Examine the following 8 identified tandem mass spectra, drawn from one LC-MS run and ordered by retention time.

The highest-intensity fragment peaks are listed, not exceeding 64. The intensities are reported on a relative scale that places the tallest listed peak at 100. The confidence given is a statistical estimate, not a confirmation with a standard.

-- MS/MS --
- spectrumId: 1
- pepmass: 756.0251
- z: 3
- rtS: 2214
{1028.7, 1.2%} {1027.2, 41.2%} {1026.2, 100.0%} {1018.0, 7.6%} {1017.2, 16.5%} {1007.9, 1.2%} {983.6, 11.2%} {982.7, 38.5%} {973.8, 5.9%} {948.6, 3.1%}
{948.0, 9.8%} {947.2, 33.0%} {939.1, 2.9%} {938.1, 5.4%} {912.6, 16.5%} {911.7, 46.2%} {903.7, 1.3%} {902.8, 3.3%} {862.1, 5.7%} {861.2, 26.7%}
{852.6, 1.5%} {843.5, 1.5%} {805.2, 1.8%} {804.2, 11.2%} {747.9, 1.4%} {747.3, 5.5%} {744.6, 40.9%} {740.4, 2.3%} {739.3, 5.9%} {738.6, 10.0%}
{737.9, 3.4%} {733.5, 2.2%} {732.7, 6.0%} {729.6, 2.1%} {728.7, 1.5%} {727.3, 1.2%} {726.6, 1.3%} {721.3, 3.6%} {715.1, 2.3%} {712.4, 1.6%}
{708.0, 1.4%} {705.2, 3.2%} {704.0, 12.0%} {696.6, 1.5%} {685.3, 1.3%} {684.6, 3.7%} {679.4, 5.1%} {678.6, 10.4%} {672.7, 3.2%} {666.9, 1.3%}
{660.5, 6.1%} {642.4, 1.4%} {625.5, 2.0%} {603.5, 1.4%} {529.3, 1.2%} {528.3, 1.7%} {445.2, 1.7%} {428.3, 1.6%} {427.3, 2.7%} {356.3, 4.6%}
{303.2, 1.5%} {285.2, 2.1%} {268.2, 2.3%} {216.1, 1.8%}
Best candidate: SQSAATNSLSNSETEAGSVNRR
Match confidence: 90%
Modified residues: none
Mass error: -2.1 ppm
Matched intensity: 54%
Bonds covered: 7 of 21
Organism: Magallana gigas
Precursor neutral mass: 2265.053 Da
Fragment ions: 1026.2 is y20++; 911.7 is y17++ or b19++; 982.7 is y19++; 947.2 is y18++; 861.2 is y16++; 1017.2 is y20-H2O++; 704.0 is y13++; 804.2 is y15++; 678.6 is y20-H2O+++ or y20-NH3+++; 747.3 is b8

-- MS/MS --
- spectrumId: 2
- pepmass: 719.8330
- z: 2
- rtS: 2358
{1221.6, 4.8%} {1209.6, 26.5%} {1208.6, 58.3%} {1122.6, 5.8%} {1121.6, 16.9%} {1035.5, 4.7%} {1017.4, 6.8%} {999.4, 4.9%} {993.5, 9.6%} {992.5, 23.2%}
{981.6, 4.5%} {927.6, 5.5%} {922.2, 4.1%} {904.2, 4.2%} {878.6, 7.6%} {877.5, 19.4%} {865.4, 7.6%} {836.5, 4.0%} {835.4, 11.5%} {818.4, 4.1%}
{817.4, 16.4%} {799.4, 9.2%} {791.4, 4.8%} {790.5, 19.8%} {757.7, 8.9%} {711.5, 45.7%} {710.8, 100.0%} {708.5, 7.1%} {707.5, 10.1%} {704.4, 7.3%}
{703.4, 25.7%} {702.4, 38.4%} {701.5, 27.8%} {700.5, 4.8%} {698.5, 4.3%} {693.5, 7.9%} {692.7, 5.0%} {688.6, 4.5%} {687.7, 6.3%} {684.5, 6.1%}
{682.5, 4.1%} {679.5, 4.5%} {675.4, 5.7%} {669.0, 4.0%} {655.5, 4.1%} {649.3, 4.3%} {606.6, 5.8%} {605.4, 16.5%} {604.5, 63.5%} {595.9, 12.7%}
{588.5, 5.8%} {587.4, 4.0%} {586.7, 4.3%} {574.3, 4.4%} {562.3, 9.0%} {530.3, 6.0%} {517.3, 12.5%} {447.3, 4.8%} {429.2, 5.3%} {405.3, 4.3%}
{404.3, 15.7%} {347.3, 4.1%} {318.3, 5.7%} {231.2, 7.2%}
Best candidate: TESEDSSVSLGEAK
Match confidence: 99%
Modified residues: none
Mass error: +3.0 ppm
Matched intensity: 67%
Bonds covered: 11 of 13
Precursor neutral mass: 1437.651 Da
Fragment ions: 710.8 is precursor-H2O++; 604.5 is y6; 1208.6 is y12; 1209.6 is y12 M+1; 703.4 is y7; 992.5 is y10; 790.5 is y8; 877.5 is y9; 1121.6 is y11; 605.4 is y6 M+1; 817.4 is b8-H2O; 404.3 is y4; 595.9 is y12-H2O++; 517.3 is y5; 835.4 is b8; 993.5 is y10 M+1; 562.3 is b5; 878.6 is y9 M+1; 704.4 is y7 M+1; 231.2 is b2; 1017.4 is b10-H2O; 1122.6 is y11 M+1; 318.3 is b3; 429.2 is b4-H2O; 1221.6 is b12; 447.3 is b4; 791.4 is y8 M+1; 1035.5 is b10; 649.3 is b6; 405.3 is y4 M+1; 347.3 is y3; 818.4 is b8-H2O M+1; 587.4 is y6-NH3; 836.5 is b8 M+1

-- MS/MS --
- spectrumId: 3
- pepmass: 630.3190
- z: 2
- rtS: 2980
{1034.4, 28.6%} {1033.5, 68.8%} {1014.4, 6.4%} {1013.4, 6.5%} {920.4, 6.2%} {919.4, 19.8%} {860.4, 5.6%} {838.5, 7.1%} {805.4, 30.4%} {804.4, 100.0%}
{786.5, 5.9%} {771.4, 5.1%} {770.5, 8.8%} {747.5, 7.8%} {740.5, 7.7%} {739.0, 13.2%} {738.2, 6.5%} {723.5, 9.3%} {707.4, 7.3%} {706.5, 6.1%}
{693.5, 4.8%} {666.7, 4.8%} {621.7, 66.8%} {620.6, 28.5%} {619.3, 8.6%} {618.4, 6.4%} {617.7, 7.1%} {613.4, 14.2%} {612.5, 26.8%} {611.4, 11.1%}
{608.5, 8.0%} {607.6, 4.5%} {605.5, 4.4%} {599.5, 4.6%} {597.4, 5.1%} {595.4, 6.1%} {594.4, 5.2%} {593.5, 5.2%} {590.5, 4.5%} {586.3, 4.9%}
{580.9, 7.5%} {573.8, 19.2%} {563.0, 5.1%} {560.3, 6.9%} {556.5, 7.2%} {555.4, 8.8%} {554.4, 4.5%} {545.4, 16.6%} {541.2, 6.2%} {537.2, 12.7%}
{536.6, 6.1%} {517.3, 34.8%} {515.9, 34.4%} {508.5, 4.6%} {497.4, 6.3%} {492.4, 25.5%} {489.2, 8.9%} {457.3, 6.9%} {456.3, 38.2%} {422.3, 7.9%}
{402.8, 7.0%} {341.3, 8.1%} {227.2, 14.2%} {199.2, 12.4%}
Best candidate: IINDPGLEC(+57.02)TK
Match confidence: 99%
Modified residues: carbamidomethylation on C9
Mass error: +0.6 ppm
Matched intensity: 56%
Bonds covered: 6 of 10
Precursor neutral mass: 1258.623 Da
Fragment ions: 804.4 is y7; 1033.5 is y9; 621.7 is precursor-H2O++; 456.3 is b4; 517.3 is y9++; 805.4 is y7 M+1; 1034.4 is y9 M+1; 919.4 is y8; 573.8 is y10++; 227.2 is b2; 537.2 is y4; 199.2 is a2; 723.5 is b7; 341.3 is b3; 707.4 is y6; 402.8 is y7++; 457.3 is b4 M+1; 920.4 is y8 M+1; 706.5 is b7-NH3; 786.5 is y7-H2O

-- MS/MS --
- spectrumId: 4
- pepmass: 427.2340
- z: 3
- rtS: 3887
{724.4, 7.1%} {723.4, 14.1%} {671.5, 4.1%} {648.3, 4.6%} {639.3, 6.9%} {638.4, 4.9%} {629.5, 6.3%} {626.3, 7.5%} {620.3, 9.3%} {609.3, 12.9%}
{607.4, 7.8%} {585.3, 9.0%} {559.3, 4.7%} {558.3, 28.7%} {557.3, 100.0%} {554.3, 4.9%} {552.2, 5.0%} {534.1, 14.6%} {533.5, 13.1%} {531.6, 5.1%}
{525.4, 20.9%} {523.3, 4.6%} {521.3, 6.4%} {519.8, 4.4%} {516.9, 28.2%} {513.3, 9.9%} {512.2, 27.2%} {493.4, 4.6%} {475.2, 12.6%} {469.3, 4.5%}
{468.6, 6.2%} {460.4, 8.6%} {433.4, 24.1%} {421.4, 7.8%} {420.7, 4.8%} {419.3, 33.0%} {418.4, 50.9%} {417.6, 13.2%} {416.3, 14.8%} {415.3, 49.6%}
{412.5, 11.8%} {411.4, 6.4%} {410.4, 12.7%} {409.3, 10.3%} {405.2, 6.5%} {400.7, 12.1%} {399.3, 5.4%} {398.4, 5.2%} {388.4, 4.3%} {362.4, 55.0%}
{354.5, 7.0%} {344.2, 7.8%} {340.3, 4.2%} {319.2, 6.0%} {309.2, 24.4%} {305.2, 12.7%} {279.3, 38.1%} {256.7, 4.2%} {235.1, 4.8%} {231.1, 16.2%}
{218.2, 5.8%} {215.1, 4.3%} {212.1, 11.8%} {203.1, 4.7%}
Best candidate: TELAPPNPIEAK
Match confidence: 99%
Modified residues: none
Mass error: -1.4 ppm
Matched intensity: 52%
Bonds covered: 7 of 11
Organism: Magallana gigas
Precursor neutral mass: 1278.680 Da
Fragment ions: 557.3 is y5; 362.4 is b7++; 415.3 is b4; 279.3 is y5++; 558.3 is y5 M+1; 512.2 is b5; 433.4 is y8++; 525.4 is y10++; 231.1 is b2; 416.3 is b4 M+1; 723.4 is b7; 609.3 is b6; 305.2 is b6++; 513.3 is b5 M+1; 460.4 is y4 or y9-NH3++; 344.2 is b3; 724.4 is b7 M+1; 218.2 is y2; 203.1 is a2; 671.5 is y6

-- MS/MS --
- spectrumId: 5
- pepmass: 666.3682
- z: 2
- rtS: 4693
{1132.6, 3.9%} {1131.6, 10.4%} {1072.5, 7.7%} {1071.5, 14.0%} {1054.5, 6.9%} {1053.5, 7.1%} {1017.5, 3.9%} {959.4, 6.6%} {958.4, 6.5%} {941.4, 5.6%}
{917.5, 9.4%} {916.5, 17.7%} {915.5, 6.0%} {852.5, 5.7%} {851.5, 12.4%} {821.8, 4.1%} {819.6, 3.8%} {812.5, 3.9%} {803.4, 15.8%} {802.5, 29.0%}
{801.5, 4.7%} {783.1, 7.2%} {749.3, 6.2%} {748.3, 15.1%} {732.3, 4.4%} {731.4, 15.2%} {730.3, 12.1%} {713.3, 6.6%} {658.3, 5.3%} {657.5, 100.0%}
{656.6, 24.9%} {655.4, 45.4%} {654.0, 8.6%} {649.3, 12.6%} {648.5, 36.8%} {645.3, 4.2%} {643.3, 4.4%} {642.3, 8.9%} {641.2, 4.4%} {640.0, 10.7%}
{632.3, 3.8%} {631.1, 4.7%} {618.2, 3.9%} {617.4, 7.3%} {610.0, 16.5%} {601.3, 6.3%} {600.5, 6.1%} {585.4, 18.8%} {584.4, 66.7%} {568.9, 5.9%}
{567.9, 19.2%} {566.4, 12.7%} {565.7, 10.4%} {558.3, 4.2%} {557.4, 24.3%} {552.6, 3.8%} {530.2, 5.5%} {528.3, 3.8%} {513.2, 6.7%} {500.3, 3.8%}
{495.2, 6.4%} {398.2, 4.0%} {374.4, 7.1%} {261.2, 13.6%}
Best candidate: LSGGTNFAPLINK
Match confidence: 99%
Modified residues: none
Mass error: -2.0 ppm
Matched intensity: 68%
Bonds covered: 9 of 12
Precursor neutral mass: 1330.722 Da
Fragment ions: 657.5 is precursor-H2O++; 584.4 is y5; 655.4 is y6; 802.5 is y7; 656.6 is y6 M+1; 557.4 is y11-H2O++; 585.4 is y5 M+1; 916.5 is y8; 610.0 is y12++; 803.4 is y7 M+1; 731.4 is b8-NH3; 748.3 is b8; 1071.5 is b11; 261.2 is y2; 566.4 is y11++ or y5-H2O; 730.3 is b8-H2O; 1131.6 is y11; 917.5 is y8 M+1; 1072.5 is b11 M+1; 374.4 is y3; 1053.5 is b11-H2O; 513.2 is b6-NH3; 958.4 is b10; 749.3 is b8 M+1; 941.4 is b10-NH3; 530.2 is b6; 732.3 is b8-NH3 M+1; 398.2 is b5-H2O; 1017.5 is y9; 1132.6 is y11 M+1

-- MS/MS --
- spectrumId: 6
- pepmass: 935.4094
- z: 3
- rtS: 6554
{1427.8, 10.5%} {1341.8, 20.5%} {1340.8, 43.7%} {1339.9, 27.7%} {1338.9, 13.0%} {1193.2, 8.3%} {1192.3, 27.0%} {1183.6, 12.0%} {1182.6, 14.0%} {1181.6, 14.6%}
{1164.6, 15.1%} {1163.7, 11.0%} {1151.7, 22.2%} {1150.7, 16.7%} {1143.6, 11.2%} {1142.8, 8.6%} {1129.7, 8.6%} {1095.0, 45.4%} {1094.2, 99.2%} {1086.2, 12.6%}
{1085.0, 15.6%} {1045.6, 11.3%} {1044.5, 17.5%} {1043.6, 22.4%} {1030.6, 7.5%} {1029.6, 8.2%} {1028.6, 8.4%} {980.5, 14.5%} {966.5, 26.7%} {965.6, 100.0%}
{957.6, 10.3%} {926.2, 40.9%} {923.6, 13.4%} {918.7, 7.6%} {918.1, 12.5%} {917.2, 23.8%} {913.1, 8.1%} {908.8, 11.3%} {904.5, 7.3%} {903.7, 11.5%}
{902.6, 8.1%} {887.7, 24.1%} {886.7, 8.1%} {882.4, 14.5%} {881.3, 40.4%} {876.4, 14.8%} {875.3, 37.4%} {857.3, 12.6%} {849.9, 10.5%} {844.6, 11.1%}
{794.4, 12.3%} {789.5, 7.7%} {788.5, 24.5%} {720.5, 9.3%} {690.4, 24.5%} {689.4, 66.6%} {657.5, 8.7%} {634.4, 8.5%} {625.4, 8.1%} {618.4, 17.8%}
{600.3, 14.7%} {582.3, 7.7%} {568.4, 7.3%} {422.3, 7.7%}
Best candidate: TVC(+57.02)GSLPC(+57.02)PPYENGEYVSC(+57.02)IVC(+57.02)SR
Match confidence: 90%
Modified residues: carbamidomethylation on C3, carbamidomethylation on C8, carbamidomethylation on C19 and carbamidomethylation on C22
Mass error: -0.4 ppm
Matched intensity: 40%
Bonds covered: 11 of 23
Organism: Magallana gigas
Precursor neutral mass: 2803.206 Da
Fragment ions: 965.6 is y16++; 1094.2 is y18++; 881.3 is y7; 875.3 is b8; 1192.3 is b21++; 917.2 is y15++; 618.4 is b6; 1150.7 is y19++; 876.4 is b8 M+1; 600.3 is b6-H2O; 980.5 is y8; 882.4 is y7 M+1; 857.3 is b8-H2O; 794.4 is y6; 1143.6 is y9; 1142.8 is b20++; 634.4 is y5; 913.1 is b16++; 422.3 is y3

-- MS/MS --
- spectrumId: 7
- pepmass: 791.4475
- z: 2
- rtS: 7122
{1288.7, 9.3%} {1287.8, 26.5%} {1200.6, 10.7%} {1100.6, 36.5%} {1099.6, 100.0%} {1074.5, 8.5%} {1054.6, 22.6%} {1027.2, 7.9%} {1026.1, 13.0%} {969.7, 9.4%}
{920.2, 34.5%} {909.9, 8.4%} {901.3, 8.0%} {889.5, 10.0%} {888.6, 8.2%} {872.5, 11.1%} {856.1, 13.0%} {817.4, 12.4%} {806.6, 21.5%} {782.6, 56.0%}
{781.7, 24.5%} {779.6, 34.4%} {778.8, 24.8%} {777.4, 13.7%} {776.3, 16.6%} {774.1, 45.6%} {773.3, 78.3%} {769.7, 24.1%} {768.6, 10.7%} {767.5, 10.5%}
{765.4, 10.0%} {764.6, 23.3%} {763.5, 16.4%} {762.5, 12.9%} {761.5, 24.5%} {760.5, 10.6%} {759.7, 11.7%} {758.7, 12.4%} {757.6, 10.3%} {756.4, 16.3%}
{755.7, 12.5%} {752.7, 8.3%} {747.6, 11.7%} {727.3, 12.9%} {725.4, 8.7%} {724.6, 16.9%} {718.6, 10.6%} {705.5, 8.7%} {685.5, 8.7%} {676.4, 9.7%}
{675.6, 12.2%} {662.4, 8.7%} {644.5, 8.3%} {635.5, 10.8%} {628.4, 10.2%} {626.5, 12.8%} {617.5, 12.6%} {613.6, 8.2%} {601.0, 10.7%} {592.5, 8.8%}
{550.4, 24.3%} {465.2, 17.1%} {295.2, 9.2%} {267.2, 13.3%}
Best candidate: FFSTPLQSSTLLLK
Match confidence: 90%
Modified residues: none
Mass error: -0.6 ppm
Matched intensity: 34%
Bonds covered: 5 of 13
Precursor neutral mass: 1580.880 Da
Fragment ions: 1099.6 is y10; 782.6 is precursor-H2O++; 1100.6 is y10 M+1; 1287.8 is y12; 761.5 is y7; 550.4 is y10++; 465.2 is b4-H2O; 267.2 is a2; 762.5 is y7 M+1; 872.5 is y8-NH3; 601.0 is y11++; 1200.6 is y11; 889.5 is y8; 1288.7 is y12 M+1; 295.2 is b2; 644.5 is y12++

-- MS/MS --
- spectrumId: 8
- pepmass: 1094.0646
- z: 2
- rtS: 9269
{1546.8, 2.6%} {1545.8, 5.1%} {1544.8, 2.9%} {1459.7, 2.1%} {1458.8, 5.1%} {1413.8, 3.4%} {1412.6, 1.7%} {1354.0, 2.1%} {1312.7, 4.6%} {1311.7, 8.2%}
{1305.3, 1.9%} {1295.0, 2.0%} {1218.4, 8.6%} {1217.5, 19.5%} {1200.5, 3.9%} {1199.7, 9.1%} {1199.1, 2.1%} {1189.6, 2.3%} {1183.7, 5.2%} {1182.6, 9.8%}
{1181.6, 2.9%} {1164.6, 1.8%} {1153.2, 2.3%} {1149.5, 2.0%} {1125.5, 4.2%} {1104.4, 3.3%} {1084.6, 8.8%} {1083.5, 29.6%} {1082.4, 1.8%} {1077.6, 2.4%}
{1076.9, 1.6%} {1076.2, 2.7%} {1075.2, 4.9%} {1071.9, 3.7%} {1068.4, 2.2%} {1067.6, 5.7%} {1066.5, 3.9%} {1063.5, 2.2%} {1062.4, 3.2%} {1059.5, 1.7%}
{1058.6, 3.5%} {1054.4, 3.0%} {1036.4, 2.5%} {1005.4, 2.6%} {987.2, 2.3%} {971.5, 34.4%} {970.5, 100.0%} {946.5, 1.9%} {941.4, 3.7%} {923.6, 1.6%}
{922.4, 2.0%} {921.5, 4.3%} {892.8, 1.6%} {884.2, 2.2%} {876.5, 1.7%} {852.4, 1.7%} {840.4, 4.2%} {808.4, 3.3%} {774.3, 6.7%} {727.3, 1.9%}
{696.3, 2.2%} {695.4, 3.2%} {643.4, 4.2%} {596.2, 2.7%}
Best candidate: LYDSYSFEVIPVMGQVLAR
Match confidence: 90%
Modified residues: none
Mass error: +3.0 ppm
Matched intensity: 69%
Bonds covered: 8 of 18
Precursor neutral mass: 2186.115 Da
Fragment ions: 970.5 is y9; 971.5 is y9 M+1; 1083.5 is y10; 1217.5 is b10; 1182.6 is y11; 1084.6 is y10 M+1; 1218.4 is b10 M+1; 1311.7 is y12; 774.3 is y7; 1183.7 is y11 M+1; 1458.8 is y13; 1545.8 is y14; 1312.7 is y12 M+1; 643.4 is y6; 1066.5 is y10-NH3; 1413.8 is b12; 1104.4 is b9; 1546.8 is y14 M+1; 1005.4 is b8; 1459.7 is y13 M+1

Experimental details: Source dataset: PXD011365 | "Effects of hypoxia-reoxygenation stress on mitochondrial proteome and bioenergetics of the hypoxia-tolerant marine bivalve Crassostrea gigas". The biological material was derived from Magallana gigas. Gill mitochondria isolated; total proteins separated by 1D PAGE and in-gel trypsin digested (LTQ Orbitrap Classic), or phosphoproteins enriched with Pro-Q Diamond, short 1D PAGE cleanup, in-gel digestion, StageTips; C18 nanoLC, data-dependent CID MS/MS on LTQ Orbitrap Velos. Sample conditions: material: gill mitochondria; extract: phosphoprotein-enriched mitochondrial proteins. Peptides were produced with trypsin as the protease. Fragmentation used: CID. Fragment m/z values are accurate only to about 0.5.